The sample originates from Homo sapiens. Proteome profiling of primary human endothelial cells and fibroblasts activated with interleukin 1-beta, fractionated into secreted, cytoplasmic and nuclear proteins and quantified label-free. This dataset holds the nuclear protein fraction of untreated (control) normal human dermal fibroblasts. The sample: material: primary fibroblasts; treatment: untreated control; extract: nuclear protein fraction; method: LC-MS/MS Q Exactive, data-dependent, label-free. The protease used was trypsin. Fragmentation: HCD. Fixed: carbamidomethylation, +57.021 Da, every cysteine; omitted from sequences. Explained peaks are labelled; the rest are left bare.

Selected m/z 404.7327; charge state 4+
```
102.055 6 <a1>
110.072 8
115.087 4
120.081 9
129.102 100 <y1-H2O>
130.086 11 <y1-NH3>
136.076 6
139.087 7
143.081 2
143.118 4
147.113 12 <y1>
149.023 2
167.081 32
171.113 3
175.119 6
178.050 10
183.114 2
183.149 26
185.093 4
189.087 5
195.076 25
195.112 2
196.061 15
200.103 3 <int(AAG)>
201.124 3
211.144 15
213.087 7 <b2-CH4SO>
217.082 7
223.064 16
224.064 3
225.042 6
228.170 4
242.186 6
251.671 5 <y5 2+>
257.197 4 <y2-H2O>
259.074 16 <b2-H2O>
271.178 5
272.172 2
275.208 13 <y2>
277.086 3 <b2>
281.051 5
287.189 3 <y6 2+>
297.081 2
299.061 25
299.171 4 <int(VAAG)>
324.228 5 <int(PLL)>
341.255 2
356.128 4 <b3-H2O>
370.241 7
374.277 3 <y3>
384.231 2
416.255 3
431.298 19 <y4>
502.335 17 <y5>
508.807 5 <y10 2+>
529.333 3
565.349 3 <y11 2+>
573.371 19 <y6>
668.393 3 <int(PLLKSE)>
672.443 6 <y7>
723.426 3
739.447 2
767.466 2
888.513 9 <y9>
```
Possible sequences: {"EM[Oxidation]PLLKSEVAAGVKK": "secure"}
Modifications: oxidation on M2; Formula: C71H126N18O22S; Protein: Exosome complex component 10 (EXOSC10, Q01780); Location: 578-592; Precursor neutral mass: 1614.902 Da